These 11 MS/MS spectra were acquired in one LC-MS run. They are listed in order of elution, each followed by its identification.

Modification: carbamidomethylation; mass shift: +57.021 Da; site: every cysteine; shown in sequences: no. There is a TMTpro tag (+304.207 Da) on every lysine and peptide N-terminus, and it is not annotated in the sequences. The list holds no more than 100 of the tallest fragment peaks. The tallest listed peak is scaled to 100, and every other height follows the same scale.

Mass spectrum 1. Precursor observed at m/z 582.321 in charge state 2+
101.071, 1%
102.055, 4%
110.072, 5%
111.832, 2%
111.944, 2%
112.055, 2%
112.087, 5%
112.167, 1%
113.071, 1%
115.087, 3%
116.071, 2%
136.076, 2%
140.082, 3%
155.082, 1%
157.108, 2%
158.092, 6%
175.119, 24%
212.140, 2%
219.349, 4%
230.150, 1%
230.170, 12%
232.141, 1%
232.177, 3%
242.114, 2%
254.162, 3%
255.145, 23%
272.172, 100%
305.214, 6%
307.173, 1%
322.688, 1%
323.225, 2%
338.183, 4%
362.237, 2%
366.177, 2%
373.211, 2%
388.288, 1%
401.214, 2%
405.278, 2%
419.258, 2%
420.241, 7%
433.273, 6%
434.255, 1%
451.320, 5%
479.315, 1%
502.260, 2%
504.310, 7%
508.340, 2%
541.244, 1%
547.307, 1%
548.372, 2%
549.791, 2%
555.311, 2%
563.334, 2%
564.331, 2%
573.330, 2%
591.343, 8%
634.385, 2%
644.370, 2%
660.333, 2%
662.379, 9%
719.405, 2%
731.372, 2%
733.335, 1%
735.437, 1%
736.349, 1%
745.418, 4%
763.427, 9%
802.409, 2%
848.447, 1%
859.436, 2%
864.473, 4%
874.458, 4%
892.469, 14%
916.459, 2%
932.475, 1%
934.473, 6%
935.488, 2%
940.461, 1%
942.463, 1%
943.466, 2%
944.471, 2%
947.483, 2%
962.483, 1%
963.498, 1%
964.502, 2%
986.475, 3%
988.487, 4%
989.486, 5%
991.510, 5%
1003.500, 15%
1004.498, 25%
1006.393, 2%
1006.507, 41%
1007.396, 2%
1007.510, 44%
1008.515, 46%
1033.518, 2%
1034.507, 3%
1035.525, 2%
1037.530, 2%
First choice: GAASATEPR
P(correct): 0.99
Next best: none close
Fragment annotation: Imm-E = 102.055 | Imm-R-NH3 = 112.087 | y1-H2O = 157.108 | y1-NH3 = 158.092 | y1 = 175.119 | y2-H2O = 254.162 | y2-NH3 = 255.145 | y2 = 272.172 | whole tag = 305.214 | b1 = 362.237 | y3 = 401.214 | a2 = 405.278 | b2 = 433.273 | y4 = 502.260 | b3 = 504.310 | b4-H2O = 573.330 | b4 = 591.343 | a5 = 634.385 | b5-H2O = 644.370 | y6 = 660.333 | b5 = 662.379 | y7 = 731.372 | a6 = 735.437 | b6-H2O = 745.418 | b6 = 763.427 | y8 = 802.409 | a7 = 864.473 | b7-H2O = 874.458 | b7 = 892.469

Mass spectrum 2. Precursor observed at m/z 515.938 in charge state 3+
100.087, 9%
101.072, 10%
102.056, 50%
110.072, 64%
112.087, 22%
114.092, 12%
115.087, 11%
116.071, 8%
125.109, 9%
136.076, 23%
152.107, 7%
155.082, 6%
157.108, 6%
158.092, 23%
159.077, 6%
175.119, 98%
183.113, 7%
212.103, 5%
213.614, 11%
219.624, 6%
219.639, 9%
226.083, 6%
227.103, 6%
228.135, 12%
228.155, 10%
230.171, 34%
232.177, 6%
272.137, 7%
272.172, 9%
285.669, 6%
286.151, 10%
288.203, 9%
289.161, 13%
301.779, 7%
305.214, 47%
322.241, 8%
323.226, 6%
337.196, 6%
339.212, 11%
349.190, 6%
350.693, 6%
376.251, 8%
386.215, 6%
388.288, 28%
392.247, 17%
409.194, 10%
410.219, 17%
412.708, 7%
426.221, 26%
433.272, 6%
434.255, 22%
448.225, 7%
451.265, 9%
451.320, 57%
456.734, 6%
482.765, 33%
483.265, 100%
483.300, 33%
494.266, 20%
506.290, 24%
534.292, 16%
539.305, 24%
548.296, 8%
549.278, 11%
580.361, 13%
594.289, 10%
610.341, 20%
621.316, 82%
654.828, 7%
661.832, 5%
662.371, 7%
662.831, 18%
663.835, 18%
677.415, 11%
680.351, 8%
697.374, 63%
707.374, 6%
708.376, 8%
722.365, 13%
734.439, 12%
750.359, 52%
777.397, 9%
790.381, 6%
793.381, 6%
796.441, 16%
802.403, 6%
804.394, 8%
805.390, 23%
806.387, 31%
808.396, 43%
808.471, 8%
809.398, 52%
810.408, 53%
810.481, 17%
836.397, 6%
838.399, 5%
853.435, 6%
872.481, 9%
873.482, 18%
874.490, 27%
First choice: SNDEVSAIHNR
P(correct): 0.99
Next best: none close
Fragment annotation: Imm-E = 102.056 | Imm-H = 110.072 | Imm-R-NH3 = 112.087 | y1-H2O = 157.108 | y1-NH3 = 158.092 | y1 = 175.119 | y3^2 = 213.614 | y2-NH3 = 272.137 | y2 = 289.161 | whole tag = 305.214 | y6^2 = 349.190 | b1 = 392.247 | y3-NH3 = 409.194 | y3 = 426.221 | b2 = 506.290 | y4 = 539.305 | y5 = 610.341 | b3 = 621.316 | y6-NH3 = 680.351 | y6 = 697.374 | a4 = 722.365 | b4 = 750.359 | y7 = 796.441

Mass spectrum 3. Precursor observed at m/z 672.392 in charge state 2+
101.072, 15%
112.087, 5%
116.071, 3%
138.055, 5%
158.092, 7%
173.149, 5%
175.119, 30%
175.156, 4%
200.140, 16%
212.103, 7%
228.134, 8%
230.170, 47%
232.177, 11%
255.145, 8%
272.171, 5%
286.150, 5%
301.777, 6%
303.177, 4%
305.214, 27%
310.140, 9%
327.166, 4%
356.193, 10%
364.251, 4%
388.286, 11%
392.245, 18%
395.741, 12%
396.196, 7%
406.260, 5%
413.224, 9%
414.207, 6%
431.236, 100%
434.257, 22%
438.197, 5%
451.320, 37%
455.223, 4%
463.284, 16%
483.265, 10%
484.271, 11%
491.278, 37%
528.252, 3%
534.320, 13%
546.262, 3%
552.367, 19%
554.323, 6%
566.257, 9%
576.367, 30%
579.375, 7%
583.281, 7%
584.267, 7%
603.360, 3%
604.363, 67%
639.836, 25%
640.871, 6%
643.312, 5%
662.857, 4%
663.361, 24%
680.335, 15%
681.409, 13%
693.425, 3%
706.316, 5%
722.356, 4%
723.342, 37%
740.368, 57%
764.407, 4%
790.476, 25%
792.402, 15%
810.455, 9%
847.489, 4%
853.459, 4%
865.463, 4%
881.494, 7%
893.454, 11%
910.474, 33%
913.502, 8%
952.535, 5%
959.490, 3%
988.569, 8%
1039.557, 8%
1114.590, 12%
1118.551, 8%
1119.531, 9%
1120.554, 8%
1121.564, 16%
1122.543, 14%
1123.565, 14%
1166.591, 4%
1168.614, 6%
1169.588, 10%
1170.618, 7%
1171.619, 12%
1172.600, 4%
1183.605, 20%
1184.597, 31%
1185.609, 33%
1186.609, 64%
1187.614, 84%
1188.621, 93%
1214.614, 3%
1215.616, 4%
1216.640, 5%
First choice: SAAEETK
P(correct): 0.90
Next best: none close
Fragment annotation: whole tag = 305.214 | a1 = 364.251 | b1 = 392.245 | y1 = 451.320 | b2 = 463.284 | b3 = 534.320 | y2 = 552.367 | b4 = 663.361 | y3 = 681.409 | a5 = 764.407 | b5 = 792.402 | y4 = 810.455 | a6 = 865.463 | y5 = 881.494 | b6 = 893.454 | y6 = 952.535
Probable second peptide in the scan: EGIPPDQQR, 2+, precursor 672.37. Ions: y1 = 175.119 | y2 = 303.177 | y3 = 431.236 | b2 = 491.278 | y4 = 546.262 | b3 = 604.363 | y5 = 643.312 | y6 = 740.368 | y8 = 910.474

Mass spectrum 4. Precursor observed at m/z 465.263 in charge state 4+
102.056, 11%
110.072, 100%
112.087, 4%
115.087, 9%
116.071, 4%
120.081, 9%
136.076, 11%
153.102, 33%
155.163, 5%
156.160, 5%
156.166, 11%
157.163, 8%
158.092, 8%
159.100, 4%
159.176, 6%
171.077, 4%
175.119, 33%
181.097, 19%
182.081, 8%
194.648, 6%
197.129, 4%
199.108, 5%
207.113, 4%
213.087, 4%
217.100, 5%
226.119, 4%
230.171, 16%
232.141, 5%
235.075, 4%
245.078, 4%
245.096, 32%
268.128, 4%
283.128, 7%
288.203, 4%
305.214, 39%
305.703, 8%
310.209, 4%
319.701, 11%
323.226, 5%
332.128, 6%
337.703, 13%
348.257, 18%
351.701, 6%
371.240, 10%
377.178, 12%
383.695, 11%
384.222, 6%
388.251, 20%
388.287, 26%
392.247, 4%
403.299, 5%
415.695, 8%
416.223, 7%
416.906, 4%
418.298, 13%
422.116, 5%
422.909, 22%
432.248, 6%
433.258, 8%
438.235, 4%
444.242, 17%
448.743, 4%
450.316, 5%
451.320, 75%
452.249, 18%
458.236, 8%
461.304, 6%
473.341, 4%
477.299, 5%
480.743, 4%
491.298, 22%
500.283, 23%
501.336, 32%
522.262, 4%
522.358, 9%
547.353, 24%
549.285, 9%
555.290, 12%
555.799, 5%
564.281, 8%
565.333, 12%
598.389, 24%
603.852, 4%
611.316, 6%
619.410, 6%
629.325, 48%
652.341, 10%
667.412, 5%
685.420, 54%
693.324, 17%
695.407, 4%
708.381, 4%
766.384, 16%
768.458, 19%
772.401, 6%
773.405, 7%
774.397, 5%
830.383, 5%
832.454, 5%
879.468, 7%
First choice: EDKPQPPPEGR
P(correct): 0.90
Next best: none close
Fragment annotation: Imm-E = 102.056 | Imm-R-NH3 = 112.087 | y1-NH3 = 158.092 | y1 = 175.119 | y3^2 = 181.097 | y2 = 232.141 | whole tag = 305.214 | y4 = 458.236 | b3^2 = 491.298 | b2 = 549.285 | y5 = 555.290 | b5^2 = 603.852 | y6 = 652.341

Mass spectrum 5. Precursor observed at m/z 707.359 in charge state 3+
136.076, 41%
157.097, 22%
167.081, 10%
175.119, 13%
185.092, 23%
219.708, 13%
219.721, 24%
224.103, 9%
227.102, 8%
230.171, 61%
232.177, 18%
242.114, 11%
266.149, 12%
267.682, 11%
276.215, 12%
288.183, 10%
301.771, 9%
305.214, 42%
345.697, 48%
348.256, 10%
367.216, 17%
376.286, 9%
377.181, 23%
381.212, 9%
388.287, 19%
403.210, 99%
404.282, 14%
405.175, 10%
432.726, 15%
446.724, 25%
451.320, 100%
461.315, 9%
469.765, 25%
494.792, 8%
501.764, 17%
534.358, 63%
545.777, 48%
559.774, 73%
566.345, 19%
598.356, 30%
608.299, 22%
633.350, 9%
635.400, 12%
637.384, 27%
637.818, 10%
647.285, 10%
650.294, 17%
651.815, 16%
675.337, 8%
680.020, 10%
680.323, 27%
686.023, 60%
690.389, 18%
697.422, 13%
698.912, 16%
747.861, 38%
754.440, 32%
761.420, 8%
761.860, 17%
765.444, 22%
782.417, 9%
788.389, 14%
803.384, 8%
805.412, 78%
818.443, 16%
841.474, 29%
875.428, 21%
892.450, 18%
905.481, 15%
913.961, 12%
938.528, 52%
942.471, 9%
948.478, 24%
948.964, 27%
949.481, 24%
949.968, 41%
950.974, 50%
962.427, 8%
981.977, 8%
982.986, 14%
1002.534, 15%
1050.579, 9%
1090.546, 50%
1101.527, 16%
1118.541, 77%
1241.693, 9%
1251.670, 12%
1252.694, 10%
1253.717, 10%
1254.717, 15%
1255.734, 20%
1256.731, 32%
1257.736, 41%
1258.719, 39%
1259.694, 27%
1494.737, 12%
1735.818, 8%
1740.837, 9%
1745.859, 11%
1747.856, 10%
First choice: RNDDSPEPSGYM[Oxidation]K
P(correct): 0.99
Next best: none close
Fragment annotation: Imm-Y = 136.076 | internal PSG-H2O = 224.103 | internal PSG = 242.114 | b2^2 = 288.183 | whole tag = 305.214 | b3^2 = 345.697 | y3^2 = 381.212 | b4^2 = 403.210 | internal PSGY = 405.175 | b5^2 = 446.724 | y1 = 451.320 | b1 = 461.315 | y6-CH4SO^2 = 469.765 | y6^2 = 501.764 | y2-CH4SO = 534.358 | b7^2 = 559.774 | y2 = 598.356 | b8^2 = 608.299 | b9^2 = 651.815 | b10^2 = 680.323 | prec-CH4SO^3 = 686.023 | b3 = 690.389 | y3-CH4SO = 697.422 | y4-CH4SO = 754.440 | y3 = 761.420 | b11^2 = 761.860 | b4-NH3 = 788.389 | b4 = 805.412 | y4 = 818.443 | y5-CH4SO = 841.474 | b5-NH3 = 875.428 | b5 = 892.450 | y5 = 905.481 | y6-CH4SO = 938.528 | y6 = 1002.534 | a7 = 1090.546 | b7-NH3 = 1101.527 | b7 = 1118.541

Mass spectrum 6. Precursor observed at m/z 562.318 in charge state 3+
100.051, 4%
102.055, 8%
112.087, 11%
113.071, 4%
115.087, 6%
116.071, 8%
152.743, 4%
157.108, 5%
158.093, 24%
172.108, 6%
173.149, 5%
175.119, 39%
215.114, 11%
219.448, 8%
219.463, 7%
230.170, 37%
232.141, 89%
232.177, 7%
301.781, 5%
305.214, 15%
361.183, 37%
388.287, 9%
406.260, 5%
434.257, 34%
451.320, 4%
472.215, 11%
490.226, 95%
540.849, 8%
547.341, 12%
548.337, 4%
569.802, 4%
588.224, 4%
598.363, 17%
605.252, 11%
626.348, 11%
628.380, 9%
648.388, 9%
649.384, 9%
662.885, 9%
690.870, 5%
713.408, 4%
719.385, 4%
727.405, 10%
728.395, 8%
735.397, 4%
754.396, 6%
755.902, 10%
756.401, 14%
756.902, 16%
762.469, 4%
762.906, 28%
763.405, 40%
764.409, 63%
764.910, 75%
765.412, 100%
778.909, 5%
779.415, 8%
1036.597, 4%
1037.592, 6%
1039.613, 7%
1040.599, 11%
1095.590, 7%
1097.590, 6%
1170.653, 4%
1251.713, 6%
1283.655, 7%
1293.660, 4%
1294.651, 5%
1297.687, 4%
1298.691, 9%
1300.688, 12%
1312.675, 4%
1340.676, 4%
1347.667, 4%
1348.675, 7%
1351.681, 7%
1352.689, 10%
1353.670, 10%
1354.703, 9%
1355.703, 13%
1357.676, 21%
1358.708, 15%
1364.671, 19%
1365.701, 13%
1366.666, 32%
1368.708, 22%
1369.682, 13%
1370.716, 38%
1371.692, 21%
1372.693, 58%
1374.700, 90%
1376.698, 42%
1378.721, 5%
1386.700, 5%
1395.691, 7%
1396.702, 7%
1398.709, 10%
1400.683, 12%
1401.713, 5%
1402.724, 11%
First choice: EITKDEEGR
P(correct): 0.99
Next best: none close
Fragment annotation: Imm-E = 102.055 | Imm-R-NH3 = 112.087 | y1-H2O = 157.108 | y1-NH3 = 158.093 | y1 = 175.119 | y2-NH3 = 215.114 | y2 = 232.141 | whole tag = 305.214 | y3 = 361.183 | a1 = 406.260 | b1 = 434.257 | y4-H2O = 472.215 | y4 = 490.226 | b4^2 = 540.849 | b2 = 547.341 | y7^2 = 569.802 | y5-NH3 = 588.224 | b5^2 = 598.363 | y5 = 605.252 | y8^2 = 626.348 | b3 = 648.388 | internal TKD = 649.384 | b6^2 = 662.885 | b7^2 = 727.405 | internal ITKD = 762.469

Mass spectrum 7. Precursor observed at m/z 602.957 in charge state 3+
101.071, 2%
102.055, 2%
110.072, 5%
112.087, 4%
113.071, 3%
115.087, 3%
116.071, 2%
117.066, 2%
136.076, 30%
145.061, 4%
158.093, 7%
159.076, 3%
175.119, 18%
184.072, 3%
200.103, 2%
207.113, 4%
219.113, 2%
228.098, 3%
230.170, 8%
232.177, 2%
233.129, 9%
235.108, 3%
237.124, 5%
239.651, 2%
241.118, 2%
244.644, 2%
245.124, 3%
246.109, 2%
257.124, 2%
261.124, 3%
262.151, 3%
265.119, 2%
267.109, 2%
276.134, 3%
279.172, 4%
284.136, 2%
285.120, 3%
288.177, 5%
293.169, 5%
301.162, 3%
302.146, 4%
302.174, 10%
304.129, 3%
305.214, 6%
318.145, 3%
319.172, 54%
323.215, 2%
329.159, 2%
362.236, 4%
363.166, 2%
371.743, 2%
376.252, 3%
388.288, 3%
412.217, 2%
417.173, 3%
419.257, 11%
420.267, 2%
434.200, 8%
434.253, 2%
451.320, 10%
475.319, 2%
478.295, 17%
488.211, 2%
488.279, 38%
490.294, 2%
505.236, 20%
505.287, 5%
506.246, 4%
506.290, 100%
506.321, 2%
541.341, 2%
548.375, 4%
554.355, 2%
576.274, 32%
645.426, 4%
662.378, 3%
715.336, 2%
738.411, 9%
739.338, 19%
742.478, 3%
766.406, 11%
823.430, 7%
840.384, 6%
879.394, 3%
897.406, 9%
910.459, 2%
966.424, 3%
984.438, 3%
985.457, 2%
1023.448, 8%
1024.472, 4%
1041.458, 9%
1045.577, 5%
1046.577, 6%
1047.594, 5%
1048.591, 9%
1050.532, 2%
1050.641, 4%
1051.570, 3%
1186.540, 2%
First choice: GGSPYGSGTYAADGSR
P(correct): 0.99
Next best: none close
Fragment annotation: Imm-R-NH3 = 112.087 | internal GS-CO = 117.066 | Imm-Y = 136.076 | internal GS = 145.061 | y1-NH3 = 158.093 | internal GT = 159.076 | y1 = 175.119 | internal YA-CO = 207.113 | internal SGT-H2O = 228.098 | internal PY-CO = 233.129 | internal YA = 235.108 | internal TY-CO = 237.124 | y2-NH3 = 245.124 | internal SGT = 246.109 | internal PY = 261.124 | y2 = 262.151 | internal TY = 265.119 | y3-H2O = 301.162 | y3-NH3 = 302.146 | whole tag = 305.214 | internal PYG = 318.145 | y3 = 319.172 | b1 = 362.236 | y4-NH3 = 417.173 | b2 = 419.257 | y4 = 434.200 | a3 = 478.295 | y5-NH3 = 488.211 | b3-H2O = 488.279 | y5 = 505.236 | b3 = 506.290 | y6 = 576.274 | a5 = 738.411 | y7 = 739.338 | b5 = 766.406 | b6 = 823.430 | y8 = 840.384 | y9-H2O = 879.394 | y9 = 897.406 | b7 = 910.459 | y10-H2O = 966.424 | y10 = 984.438 | y11-H2O = 1023.448 | y11 = 1041.458

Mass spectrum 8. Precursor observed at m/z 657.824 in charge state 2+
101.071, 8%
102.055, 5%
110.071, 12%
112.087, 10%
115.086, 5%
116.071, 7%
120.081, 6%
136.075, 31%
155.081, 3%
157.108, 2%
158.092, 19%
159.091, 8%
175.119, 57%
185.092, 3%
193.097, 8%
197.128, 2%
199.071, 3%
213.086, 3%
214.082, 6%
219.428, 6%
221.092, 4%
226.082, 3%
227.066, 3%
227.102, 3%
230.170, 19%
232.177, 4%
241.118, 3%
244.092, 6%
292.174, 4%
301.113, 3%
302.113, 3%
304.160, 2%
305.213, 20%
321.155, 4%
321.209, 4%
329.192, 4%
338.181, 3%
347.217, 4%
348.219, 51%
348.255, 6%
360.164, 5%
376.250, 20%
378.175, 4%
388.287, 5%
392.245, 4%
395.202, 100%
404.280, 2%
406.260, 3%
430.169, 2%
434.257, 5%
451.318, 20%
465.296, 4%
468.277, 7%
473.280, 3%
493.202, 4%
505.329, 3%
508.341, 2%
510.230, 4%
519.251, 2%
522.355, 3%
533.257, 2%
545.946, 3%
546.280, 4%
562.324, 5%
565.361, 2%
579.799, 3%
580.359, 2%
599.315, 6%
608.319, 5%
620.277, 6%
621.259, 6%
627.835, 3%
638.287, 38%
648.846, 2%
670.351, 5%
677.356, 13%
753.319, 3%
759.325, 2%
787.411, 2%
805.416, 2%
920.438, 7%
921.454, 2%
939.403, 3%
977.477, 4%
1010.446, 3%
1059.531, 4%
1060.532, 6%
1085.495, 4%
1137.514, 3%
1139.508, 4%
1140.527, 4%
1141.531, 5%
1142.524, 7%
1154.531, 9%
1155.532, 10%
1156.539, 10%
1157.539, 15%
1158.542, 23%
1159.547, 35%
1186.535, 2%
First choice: AWDQDGYR
P(correct): 0.99
Next best: none close
Fragment annotation: Imm-Q = 101.071 | Imm-R-NH3 = 112.087 | Imm-Y = 136.075 | y1-H2O = 157.108 | y1-NH3 = 158.092 | Imm-W = 159.091 | y1 = 175.119 | internal GY-CO = 193.097 | internal GY = 221.092 | internal DQ = 244.092 | internal QDG = 301.113 | internal WD = 302.113 | whole tag = 305.213 | y2-NH3 = 321.155 | y2 = 338.181 | a1 = 348.255 | b1 = 376.250 | y3-NH3 = 378.175 | y3 = 395.202 | internal WDQ = 430.169 | y4-NH3 = 493.202 | y4 = 510.230 | b2 = 562.324 | y5-H2O = 620.277 | y5-NH3 = 621.259 | y5 = 638.287 | b3 = 677.356 | y6 = 753.319 | b4-H2O = 787.411 | b4 = 805.416 | b5 = 920.438 | b7 = 1140.527 | b7 13C = 1141.531

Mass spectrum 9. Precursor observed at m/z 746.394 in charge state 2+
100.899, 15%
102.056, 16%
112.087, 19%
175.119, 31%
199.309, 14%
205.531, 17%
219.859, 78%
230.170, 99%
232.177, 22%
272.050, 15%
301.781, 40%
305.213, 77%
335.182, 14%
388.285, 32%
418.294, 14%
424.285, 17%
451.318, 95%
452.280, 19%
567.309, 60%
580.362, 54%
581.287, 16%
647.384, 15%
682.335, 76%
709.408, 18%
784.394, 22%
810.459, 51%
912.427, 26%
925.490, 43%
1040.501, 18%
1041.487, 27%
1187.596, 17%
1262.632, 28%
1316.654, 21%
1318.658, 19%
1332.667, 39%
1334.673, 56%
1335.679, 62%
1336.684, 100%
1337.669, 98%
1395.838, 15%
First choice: FDDTEEK
P(correct): 0.99
Next best: none close
Fragment annotation: Imm-E = 102.056 | whole tag = 305.213 | a1 = 424.285 | y1 = 451.318 | b1 = 452.280 | b2 = 567.309 | y2 = 580.362 | b3 = 682.335 | y3 = 709.408 | y4 = 810.459 | b5 = 912.427 | y5 = 925.490 | y6 = 1040.501 | b6 = 1041.487

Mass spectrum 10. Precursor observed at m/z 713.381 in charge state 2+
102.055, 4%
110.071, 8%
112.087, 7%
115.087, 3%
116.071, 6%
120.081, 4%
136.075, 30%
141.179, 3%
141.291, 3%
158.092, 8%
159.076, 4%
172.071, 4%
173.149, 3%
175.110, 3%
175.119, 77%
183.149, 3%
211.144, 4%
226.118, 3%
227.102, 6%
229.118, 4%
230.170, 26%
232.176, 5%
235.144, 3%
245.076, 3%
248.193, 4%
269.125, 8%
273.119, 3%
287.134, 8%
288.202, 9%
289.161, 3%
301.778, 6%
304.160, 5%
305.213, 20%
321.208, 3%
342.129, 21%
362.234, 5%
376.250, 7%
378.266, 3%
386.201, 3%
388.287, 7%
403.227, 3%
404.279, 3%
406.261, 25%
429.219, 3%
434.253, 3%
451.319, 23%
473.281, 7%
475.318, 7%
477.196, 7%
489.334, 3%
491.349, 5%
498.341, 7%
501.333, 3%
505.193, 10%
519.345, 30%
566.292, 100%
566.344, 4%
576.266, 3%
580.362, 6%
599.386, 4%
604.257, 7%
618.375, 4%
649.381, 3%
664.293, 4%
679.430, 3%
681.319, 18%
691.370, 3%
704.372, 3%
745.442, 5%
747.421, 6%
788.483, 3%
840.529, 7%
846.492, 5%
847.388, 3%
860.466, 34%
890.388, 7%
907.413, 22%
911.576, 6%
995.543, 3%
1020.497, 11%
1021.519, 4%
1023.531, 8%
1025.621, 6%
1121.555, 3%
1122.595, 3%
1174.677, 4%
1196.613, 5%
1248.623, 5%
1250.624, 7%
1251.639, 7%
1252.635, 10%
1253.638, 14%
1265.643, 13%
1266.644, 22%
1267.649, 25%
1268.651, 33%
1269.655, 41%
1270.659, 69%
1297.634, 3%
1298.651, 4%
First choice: TLPEDYVER
P(correct): 0.99
Next best: none close
Fragment annotation: Imm-E = 102.055 | Imm-R-NH3 = 112.087 | Imm-Y = 136.075 | y1-NH3 = 158.092 | y1 = 175.119 | internal LP-CO = 183.149 | internal LP = 211.144 | internal PE = 227.102 | internal VE = 229.118 | internal ED = 245.076 | y2-NH3 = 287.134 | y2 = 304.160 | whole tag = 305.213 | internal PED = 342.129 | a1 = 378.266 | y3-NH3 = 386.201 | y3 = 403.227 | b1 = 406.261 | a2 = 491.349 | b2-H2O = 501.333 | internal PEDY = 505.193 | b2 = 519.345 | y4 = 566.292 | internal PEDYV = 604.257 | y5-NH3 = 664.293 | y5 = 681.319 | prec-H2O^2 = 704.372 | b4 = 745.442 | b5 = 860.466 | y7-NH3 = 890.388 | y7 = 907.413 | y8 = 1020.497 | b6 = 1023.531 | b7 = 1122.595 | b8 = 1251.639 | b8 13C = 1252.635 | b8 13C2 = 1253.638

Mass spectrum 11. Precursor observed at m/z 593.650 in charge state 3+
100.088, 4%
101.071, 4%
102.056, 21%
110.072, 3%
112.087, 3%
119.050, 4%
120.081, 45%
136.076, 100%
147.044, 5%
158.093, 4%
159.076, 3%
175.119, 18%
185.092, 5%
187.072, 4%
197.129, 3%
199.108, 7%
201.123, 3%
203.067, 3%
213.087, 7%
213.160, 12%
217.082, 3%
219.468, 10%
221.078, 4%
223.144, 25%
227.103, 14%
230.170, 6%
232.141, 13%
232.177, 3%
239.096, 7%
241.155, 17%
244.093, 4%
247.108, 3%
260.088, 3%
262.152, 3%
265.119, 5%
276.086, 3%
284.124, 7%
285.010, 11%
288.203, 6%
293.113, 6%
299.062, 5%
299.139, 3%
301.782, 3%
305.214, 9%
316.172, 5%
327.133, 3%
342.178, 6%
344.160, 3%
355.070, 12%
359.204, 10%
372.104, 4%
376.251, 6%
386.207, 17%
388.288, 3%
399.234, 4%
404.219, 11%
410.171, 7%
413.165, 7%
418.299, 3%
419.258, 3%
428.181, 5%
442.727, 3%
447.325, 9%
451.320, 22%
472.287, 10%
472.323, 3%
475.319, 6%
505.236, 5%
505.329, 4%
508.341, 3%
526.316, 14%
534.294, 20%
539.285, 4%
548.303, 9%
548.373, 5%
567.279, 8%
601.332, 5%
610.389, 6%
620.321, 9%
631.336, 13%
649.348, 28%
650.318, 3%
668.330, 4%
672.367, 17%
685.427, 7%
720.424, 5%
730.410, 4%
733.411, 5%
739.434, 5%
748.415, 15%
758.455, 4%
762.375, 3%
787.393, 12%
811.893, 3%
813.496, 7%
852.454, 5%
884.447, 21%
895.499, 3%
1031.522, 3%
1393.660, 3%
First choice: GGETVFPDAEIPSR
P(correct): 0.90
Next best: none close
Fragment annotation: Imm-E = 102.056 | Imm-R-NH3 = 112.087 | Imm-F = 120.081 | y1-NH3 = 158.093 | y1 = 175.119 | y2 = 262.152 | internal PDA = 284.124 | whole tag = 305.214 | y3-NH3 = 342.178 | y3 = 359.204 | internal PDAE = 413.165 | b2 = 419.258 | y8^2 = 442.727 | y4 = 472.287 | b3 = 548.303 | y5 = 601.332 | b4-H2O = 631.336 | b4 = 649.348 | y6 = 672.367 | a5 = 720.424 | b5-H2O = 730.410 | b5 = 748.415 | y7 = 787.393 | y8 = 884.447 | y9 = 1031.522

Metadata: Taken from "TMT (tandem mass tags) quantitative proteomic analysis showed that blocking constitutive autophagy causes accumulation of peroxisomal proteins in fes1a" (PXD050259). The sample comes from Arabidopsis thaliana. Nine-day-old seedlings were lysed in SDT buffer, digested with trypsin by FASP, and 100 µg peptides per sample were TMT-labelled. The pooled peptides were fractionated and analysed by LC-MS/MS on a Q Exactive HF. The sample: material: seedlings; medium: MS solid medium. The sample was digested using trypsin. MS2 spectra: HCD, acquired on Q Exactive HF.